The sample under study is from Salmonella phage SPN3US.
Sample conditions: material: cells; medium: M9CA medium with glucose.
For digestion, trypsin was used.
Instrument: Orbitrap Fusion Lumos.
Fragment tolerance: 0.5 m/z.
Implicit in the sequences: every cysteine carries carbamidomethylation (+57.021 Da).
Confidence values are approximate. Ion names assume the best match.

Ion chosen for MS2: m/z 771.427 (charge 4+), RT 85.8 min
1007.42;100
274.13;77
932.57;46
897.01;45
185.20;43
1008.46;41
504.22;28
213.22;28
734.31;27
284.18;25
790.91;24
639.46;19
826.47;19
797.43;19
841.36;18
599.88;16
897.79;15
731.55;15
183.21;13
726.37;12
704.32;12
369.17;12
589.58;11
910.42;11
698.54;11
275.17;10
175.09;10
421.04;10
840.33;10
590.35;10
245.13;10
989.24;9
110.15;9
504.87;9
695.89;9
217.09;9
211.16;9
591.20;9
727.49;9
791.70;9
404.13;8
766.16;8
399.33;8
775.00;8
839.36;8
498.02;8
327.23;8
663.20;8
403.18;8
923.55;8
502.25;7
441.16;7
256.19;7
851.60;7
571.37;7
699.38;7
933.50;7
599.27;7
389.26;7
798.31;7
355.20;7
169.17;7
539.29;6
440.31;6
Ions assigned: 175.09 -> y(1); 274.13 -> y(2); 389.26 -> y(3); 502.25 -> y(4); 726.37 -> y(6); 797.43 -> y(7); 399.33 -> y(7)^2+; 910.42 -> y(8); 1007.42 -> y(9); 504.22 -> y(9)^2+; 213.22 -> b(2); 284.18 -> b(3); 539.29 -> b(6); 695.89 -> b(13)^2+; 731.55 -> b(14)^2+; 775.00 -> b(15)^2+; 839.36 -> b(16)^2+; 897.01 -> b(17)^2+; 932.57 -> b(18)^2+; 989.24 -> b(19)^2+; 766.16 -> b(15)-18^2+; 923.55 -> b(18)-18^2+; 185.20 -> a(2); 440.31 -> a(5); 639.46 -> y(5) or b(12)^2+; 110.15 -> Imm-H; 798.31 -> y(7) M+1; 1008.46 -> y(9) M+1
Leading candidate: VLALAALHHHVDLASEDALVPLASHLDVR (prob. 99%)
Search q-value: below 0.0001; Neutral mass: 3081.679 Da